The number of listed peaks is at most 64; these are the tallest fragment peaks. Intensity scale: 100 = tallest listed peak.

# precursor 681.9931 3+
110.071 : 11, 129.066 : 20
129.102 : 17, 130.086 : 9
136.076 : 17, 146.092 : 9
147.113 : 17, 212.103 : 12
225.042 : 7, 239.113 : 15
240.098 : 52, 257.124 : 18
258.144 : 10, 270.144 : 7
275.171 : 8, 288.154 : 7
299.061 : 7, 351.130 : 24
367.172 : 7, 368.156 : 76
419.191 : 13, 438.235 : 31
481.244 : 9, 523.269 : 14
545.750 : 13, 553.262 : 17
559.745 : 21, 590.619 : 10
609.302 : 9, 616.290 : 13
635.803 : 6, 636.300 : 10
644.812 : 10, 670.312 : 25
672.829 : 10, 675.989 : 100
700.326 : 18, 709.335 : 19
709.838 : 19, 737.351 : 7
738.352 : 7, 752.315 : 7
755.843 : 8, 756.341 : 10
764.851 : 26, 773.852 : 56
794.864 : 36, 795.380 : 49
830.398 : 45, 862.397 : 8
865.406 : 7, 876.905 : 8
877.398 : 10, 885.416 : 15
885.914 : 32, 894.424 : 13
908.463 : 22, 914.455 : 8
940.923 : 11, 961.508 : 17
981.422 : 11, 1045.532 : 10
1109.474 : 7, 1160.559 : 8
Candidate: QQQLEEQDHLLEDYQK (prob. 0.99)
Modifications: none; Precursor error: +1.4 ppm; Cleavages seen: 13 of 15; Protein's organism: Homo sapiens; Neutral mass: 2042.957 Da
Annotation:
675.989 precursor-H2O+++
368.156 b3-NH3
773.852 y12++
240.098 b2-NH3
795.380 y6
830.398 y13++
794.864 b13-H2O++
885.914 y14-NH3++
438.235 y3
764.851 y12-H2O++
908.463 y7
559.745 b9-H2O++
709.838 y11++ iso1
709.335 y11++
257.124 b2
700.326 y11-H2O++
553.262 y4
147.113 y1
136.076 immonium Y
129.102 y1-H2O
239.113 b2-H2O
523.269 y8++
616.290 b10-H2O++
894.424 y14++
981.422 b8-H2O
940.923 b15-NH3++
110.071 immonium H
644.812 y10++
636.300 y10-NH3++
258.144 y2-NH3
1045.532 y8
672.829 b11-H2O++
609.302 b5-H2O
130.086 y1-NH3
481.244 b4-NH3
1160.559 y9
275.171 y2
367.172 b3-H2O
737.351 b12-H2O++
635.803 y10-H2O++

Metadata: Origin (species): Homo sapiens. Fragmentation method: HCD.